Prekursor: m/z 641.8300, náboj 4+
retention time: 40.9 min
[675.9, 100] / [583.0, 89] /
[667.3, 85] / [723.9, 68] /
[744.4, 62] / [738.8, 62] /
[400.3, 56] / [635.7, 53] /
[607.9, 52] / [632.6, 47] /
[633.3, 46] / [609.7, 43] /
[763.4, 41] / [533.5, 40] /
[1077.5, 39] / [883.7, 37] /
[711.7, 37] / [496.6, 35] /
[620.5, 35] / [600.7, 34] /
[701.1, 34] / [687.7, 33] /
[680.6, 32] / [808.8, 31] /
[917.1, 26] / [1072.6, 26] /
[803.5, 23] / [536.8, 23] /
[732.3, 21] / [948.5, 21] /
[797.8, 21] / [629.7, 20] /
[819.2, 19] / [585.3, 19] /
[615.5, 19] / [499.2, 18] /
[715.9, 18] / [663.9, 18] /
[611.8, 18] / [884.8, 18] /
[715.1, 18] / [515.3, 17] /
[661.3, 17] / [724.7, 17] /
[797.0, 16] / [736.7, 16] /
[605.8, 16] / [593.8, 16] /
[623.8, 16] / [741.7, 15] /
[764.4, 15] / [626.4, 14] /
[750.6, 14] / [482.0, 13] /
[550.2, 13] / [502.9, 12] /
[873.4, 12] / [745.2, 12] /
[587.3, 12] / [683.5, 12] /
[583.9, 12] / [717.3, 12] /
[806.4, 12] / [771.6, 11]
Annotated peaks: 499.2 -> y4, 533.5 -> y9++, 583.0 -> y10++, 675.9 -> y11++, 744.4 -> y12++, 496.6 -> y12+++, 808.8 -> y13++, 873.4 -> y14++, 917.1 -> y15++, 585.3 -> b3, 732.3 -> b4, 948.5 -> b6, 1077.5 -> b7, 607.9 -> b8++, 701.1 -> b9++, 750.6 -> b10++, 883.7 -> b12++, 819.2 -> b11++ or b5
Peptide call: (+229.16)-QVQFSEEHWVHESGRPVQR - confident, 99%
Chemical formula: C110[13C]4H171N34[15N]O33 | Monoisotopic mass: 2563.2883 Da | Matched intensity: 36% | Backbone bonds with an ion: 10 of 18 | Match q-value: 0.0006 | Observed mass: 2563.291 Da | Stretches of unproven order: Q1-Q3, H11-E12, S13-R15, P16-R19

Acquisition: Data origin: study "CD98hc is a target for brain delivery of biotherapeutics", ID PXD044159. The sample material stems from Homo sapiens. Digestion of the proteins employed trypsin. Measured on Orbitrap Fusion (CID). Low-resolution MS/MS; allow 0.5 m/z on fragment masses.